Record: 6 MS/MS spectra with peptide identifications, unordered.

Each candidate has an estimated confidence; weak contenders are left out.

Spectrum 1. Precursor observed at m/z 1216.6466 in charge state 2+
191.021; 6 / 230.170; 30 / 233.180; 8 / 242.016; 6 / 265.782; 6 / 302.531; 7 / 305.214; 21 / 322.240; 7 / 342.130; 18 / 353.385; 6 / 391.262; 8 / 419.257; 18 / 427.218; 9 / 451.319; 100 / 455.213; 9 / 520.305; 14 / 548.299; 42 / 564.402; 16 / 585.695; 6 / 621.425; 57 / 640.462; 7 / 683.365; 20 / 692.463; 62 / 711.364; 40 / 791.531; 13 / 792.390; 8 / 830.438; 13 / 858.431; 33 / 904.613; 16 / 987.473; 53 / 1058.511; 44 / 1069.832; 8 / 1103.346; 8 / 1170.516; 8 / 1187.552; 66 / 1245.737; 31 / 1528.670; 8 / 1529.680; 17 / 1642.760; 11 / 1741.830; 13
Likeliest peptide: (+304.21)-NEYFEAEPEDLVAGIK(+304.21) (0.99)
PTMs: a TMTpro tag on the N-terminus and a TMTpro tag on K16
Monoisotopic mass: 2431.2768 Da
Bond coverage: 13 of 15
Observed mass: 2431.279 Da
Fragment matches:
  451.319 y1
  1187.552 b7
  692.463 y4
  621.425 y3
  987.473 b5
  1058.511 b6
  548.299 b2
  711.364 b3
  858.431 b4
  1245.737 y9
  305.214 whole tag
  683.365 a3
  342.130 int(PED)
  419.257 b1
  904.613 y6
  564.402 y2
  520.305 a2
  791.531 y5
  830.438 a4
  455.213 int(PEDL)
  1170.516 b7-NH3
  1528.670 b10
  391.262 a1

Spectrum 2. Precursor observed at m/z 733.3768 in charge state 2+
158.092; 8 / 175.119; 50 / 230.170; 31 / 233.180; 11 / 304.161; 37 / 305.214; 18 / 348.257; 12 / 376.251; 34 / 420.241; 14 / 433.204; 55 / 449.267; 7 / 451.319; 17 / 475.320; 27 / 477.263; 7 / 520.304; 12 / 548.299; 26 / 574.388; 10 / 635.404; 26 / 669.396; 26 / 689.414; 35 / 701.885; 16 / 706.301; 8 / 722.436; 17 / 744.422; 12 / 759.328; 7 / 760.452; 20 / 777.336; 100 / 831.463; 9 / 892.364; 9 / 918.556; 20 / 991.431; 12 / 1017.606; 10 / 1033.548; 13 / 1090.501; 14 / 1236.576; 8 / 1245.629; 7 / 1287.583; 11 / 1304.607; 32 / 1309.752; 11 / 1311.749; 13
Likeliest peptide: (+304.21)-AVVDAASDEER (0.99)
PTMs: a TMTpro tag on the N-terminus
Monoisotopic mass: 1464.7381 Da
Bond coverage: 8 of 10
Observed mass: 1464.739 Da
Fragment matches:
  777.336 y7
  433.204 y3
  175.119 y1
  304.161 y2
  689.414 b4
  376.251 b1
  475.320 b2
  760.452 b5
  305.214 whole tag
  1090.501 y10
  1033.548 b8
  991.431 y9
  348.257 a1
  574.388 b3
  892.364 y8
  158.092 y1-NH3
  706.301 y6
  759.328 y7-H2O

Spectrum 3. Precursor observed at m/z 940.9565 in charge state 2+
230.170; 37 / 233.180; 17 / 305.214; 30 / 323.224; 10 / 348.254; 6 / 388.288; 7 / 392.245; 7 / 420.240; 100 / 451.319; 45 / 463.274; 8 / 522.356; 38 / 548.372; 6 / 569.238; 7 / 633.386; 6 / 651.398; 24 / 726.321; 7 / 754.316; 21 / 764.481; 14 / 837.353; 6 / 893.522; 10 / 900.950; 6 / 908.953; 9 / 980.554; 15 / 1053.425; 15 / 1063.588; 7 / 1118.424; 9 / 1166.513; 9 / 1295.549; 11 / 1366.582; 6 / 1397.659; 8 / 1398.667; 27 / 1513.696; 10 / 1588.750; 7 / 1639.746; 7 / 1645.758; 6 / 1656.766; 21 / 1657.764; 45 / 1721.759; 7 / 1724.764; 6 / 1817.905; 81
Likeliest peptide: [+304.2071]-NC[+45.9877]GEM[+15.9949]SEIEAK[+304.2071] (0.90)
Observed mass: 1879.898 Da
Fragment matches:
  451.319 y1
  522.356 y2
  305.214 whole tag
  651.398 y3
  754.316 b4
  980.554 y6
  1053.425 b7-CH4SO
  764.481 y4
  1295.549 b9-CH4SO
  893.522 y5
  908.953 parent-CH4SO^2
  1166.513 b8-CH4SO
  1063.588 y7-CH4SO
  726.321 a4
  633.386 y3-H2O
  837.353 b5-CH4SO
  1366.582 b10-CH4SO

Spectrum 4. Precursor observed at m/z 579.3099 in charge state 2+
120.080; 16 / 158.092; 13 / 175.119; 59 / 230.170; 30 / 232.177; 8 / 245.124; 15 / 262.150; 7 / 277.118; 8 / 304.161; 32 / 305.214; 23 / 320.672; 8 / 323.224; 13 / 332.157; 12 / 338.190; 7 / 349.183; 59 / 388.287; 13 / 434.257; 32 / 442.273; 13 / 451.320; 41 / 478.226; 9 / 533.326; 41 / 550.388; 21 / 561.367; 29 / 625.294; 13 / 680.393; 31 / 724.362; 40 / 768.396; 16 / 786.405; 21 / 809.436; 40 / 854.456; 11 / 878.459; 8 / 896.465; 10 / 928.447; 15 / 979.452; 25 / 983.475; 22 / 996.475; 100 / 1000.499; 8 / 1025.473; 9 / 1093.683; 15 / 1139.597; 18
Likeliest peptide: (+304.21)-EVFESSR (0.99)
PTMs: a TMTpro tag on the N-terminus
Monoisotopic mass: 1156.6049 Da
Bond coverage: 6 of 6
Observed mass: 1156.605 Da
Fragment matches:
  175.119 y1
  349.183 y3
  533.326 b2
  809.436 b4
  724.362 y6
  434.257 b1
  680.393 b3
  305.214 whole tag
  120.080 Imm-F
  245.124 y2-NH3
  625.294 y5
  158.092 y1-NH3
  332.157 y3-NH3
  896.465 b5
  478.226 y4
  277.118 int(FE)
  878.459 b5-H2O
  262.150 y2

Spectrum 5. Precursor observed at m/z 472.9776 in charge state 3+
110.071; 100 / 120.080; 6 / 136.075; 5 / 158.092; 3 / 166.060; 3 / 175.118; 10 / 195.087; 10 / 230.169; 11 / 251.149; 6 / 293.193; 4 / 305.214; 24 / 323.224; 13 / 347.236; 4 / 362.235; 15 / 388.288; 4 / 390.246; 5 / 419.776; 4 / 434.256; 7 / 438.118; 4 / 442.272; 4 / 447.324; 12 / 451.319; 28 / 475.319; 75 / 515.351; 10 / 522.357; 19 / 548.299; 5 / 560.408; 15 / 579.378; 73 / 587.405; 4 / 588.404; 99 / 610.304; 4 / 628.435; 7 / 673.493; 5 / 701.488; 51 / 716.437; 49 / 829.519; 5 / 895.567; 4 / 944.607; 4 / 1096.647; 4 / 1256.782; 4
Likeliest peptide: (+304.21)-GLIIHGAK(+304.21) (0.99)
PTMs: a TMTpro tag on the N-terminus and a TMTpro tag on K8
Monoisotopic mass: 1415.9110 Da
Bond coverage: 7 of 7
Observed mass: 1415.911 Da
Fragment matches:
  110.071 Imm-H
  588.404 b3
  475.319 b2
  579.378 y3
  701.488 b4
  716.437 y4
  451.319 y1
  305.214 whole tag
  522.357 y2
  560.408 a3
  362.235 b1
  447.324 a2
  195.087 int(HG)
  251.149 int(IH)
  673.493 a4
  829.519 y5
  419.776 b5^2
  895.567 b6

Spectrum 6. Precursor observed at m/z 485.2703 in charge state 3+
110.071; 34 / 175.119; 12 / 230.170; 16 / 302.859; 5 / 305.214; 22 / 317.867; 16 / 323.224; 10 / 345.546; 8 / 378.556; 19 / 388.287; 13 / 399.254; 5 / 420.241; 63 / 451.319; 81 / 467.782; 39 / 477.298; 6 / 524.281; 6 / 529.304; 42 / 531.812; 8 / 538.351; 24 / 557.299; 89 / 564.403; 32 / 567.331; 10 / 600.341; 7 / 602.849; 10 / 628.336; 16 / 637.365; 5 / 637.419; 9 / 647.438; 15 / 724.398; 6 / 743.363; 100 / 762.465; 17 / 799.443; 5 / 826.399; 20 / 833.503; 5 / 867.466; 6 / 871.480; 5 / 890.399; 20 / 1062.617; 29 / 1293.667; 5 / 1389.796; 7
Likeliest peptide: (+304.21)-DHADM(+15.99)LK(+304.21) (0.99)
PTMs: a TMTpro tag on the N-terminus, oxidation on M5 and a TMTpro tag on K7
Monoisotopic mass: 1452.7892 Da
Bond coverage: 6 of 6
Observed mass: 1452.789 Da
Fragment matches:
  743.363 b4
  557.299 b2
  451.319 y1
  420.241 b1
  529.304 a2
  110.071 Imm-H
  564.403 y2
  305.214 whole tag
  826.399 b5-CH4SO
  890.399 b5
  762.465 y4-CH4SO
  628.336 b3
  647.438 y3-CH4SO
  600.341 a3
  833.503 y5-CH4SO

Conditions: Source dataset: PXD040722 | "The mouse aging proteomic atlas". Source species: Mus musculus. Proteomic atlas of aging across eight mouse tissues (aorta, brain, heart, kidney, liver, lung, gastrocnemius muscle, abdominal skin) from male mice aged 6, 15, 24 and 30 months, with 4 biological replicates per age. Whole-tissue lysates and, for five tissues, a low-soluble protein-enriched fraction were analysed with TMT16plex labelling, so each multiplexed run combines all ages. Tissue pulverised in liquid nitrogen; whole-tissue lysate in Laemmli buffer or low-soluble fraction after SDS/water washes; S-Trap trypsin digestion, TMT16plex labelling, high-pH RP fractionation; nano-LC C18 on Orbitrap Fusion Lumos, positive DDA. The digesting enzyme was trypsin. Instrument for these spectra: Orbitrap Fusion Lumos.